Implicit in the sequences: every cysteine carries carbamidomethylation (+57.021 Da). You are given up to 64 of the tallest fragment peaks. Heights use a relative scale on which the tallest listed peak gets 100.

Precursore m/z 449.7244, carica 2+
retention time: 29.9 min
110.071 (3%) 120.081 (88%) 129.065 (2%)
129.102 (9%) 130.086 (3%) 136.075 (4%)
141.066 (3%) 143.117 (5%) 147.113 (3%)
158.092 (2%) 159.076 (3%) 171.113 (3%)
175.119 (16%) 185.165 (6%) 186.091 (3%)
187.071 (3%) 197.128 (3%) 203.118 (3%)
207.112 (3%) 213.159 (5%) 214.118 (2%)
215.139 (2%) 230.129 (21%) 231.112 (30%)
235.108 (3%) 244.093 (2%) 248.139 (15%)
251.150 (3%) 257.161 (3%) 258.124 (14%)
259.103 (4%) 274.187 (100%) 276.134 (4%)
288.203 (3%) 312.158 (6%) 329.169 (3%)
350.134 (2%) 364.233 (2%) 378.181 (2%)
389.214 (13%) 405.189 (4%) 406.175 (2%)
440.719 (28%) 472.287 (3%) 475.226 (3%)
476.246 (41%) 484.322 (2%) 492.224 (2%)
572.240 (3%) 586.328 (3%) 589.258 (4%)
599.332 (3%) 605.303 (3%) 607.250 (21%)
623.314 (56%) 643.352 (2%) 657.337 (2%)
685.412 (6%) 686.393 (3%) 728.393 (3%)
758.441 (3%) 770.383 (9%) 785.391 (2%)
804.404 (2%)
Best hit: QFFSDVR (prob. 99%)
PTMs: none
Elemental formula: C41H59N11O12
Explained intensity: 71%
Cleavages seen: 6 of 6
Residues the ladder does not order: none
Fragment annotation: {"120.081": "immonium F", "158.092": "y(1)-NH3", "175.119": "y(1)", "207.112": "int(FS-CO)", "235.108": "int(FS)", "248.139": "a(2)", "257.161": "y(2)-NH3", "258.124": "b(2)-H2O", "274.187": "y(2)", "276.134": "b(2)", "312.158": "y(5) 2+", "350.134": "int(FSD)", "389.214": "y(3)", "405.189": "b(3)-H2O", "406.175": "b(3)-NH3", "440.719": "precursor-H2O 2+", "476.246": "y(4)", "492.224": "b(4)-H2O", "605.303": "y(5)-H2O", "607.250": "b(5)-H2O", "623.314": "y(5)", "770.383": "y(6)"}

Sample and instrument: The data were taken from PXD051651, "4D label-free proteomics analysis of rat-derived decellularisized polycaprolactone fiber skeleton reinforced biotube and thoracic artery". Source species: Rattus norvegicus. The sample: material: decellularized polycaprolactone fiber reinforced biotube. Peptides were generated by digestion with trypsin. The instrument was Orbitrap Fusion, and the fragmentation method was HCD.